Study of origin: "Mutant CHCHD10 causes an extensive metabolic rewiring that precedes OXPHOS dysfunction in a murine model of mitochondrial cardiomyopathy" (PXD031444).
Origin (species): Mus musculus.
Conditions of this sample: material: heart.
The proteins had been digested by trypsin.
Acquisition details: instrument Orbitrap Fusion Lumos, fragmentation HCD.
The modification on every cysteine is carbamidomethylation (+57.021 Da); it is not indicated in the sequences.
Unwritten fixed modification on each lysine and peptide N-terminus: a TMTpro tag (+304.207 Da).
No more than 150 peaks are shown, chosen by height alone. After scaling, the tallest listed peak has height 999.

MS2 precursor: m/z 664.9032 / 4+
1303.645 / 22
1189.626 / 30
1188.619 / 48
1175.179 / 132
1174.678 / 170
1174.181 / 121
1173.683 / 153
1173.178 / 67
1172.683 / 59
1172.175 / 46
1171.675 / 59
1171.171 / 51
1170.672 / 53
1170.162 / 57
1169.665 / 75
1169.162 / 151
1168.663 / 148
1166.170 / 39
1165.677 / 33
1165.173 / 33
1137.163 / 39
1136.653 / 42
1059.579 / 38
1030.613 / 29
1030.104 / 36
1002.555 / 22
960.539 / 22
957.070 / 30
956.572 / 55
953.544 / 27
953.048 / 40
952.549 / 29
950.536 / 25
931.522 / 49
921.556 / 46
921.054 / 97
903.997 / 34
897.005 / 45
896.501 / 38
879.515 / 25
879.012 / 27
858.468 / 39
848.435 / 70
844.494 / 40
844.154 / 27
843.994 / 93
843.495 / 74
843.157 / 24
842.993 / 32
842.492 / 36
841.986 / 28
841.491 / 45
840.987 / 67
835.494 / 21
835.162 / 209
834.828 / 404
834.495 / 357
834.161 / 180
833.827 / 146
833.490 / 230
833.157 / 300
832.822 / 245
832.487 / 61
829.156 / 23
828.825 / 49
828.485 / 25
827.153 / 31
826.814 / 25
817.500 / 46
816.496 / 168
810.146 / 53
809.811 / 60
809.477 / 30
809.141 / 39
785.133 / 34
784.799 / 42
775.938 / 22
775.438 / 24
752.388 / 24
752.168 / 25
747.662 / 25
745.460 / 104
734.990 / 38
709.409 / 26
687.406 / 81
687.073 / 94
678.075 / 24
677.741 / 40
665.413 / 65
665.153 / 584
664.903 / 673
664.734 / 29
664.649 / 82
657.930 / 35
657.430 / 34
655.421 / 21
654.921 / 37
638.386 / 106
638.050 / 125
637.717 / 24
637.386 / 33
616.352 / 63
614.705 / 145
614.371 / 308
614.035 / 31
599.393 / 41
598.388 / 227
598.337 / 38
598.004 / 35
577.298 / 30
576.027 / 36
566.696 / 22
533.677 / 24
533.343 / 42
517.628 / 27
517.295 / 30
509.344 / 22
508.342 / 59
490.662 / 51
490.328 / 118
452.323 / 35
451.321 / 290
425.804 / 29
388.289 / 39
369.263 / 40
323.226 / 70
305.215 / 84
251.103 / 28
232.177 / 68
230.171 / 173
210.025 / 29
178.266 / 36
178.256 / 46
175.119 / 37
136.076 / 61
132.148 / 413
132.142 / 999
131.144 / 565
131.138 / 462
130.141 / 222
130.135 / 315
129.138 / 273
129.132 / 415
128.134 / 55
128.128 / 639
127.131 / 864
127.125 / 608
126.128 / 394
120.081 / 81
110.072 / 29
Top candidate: KIAKDEGAN[+0.9840]AFFK, 0.99
Mods: deamidation on N9
Calculated monoisotopic mass: 2655.5742 Da
Mass error: +3.6 ppm
Intensity explained: 62%
From protein: ADP/ATP translocase 1 (Slc25a4, P48962)
Organism: Mus musculus
Observed mass: 2655.584 Da
Residues the ladder does not order: A3-K4
Labelled peaks: 120.08 (imm. F); 126.13 (reporter); 127.13 (reporter); 127.13 (reporter); 128.13 (reporter); 128.13 (reporter); 129.13 (reporter); 129.14 (reporter); 130.14 (reporter); 130.14 (reporter); 131.14 (reporter); 131.14 (reporter); 132.14 (reporter); 132.15 (reporter); 305.22 (cleaved tag); 369.26 (b(1) 2+); 425.80 (b(2) 2+); 451.32 (y(1)); 452.32 (y(1) isotope); 490.33 (b(5) 3+); 490.66 (b(5) 3+ isotope); 533.34 (b(6) 3+); 533.68 (b(6) 3+ isotope); 576.03 (b(8) 3+); 598.39 (y(2)); 599.39 (y(2) isotope); 614.37 (b(9) 3+); 614.71 (b(9) 3+ isotope); 638.05 (b(10) 3+); 638.39 (b(10) 3+ isotope); 664.90 (parent 4+); 665.15 (parent 4+ isotope); 687.07 (b(11) 3+); 687.41 (b(11) 3+ isotope); 734.99 (b(5) 2+); 745.46 (y(3)); 816.50 (y(4)); 817.50 (y(4) isotope); 904.00 (y(11) 2+); 921.05 (b(9) 2+); 921.56 (b(9) 2+ isotope); 931.52 (y(5)); 956.57 (b(10) 2+); 957.07 (b(10) 2+ isotope); 960.54 (y(12) 2+); 1002.56 (y(6)); 1030.10 (b(11) 2+); 1030.61 (b(11) 2+ isotope); 1059.58 (y(7)); 1188.62 (y(8)); 1189.63 (y(8) isotope); 1303.65 (y(9))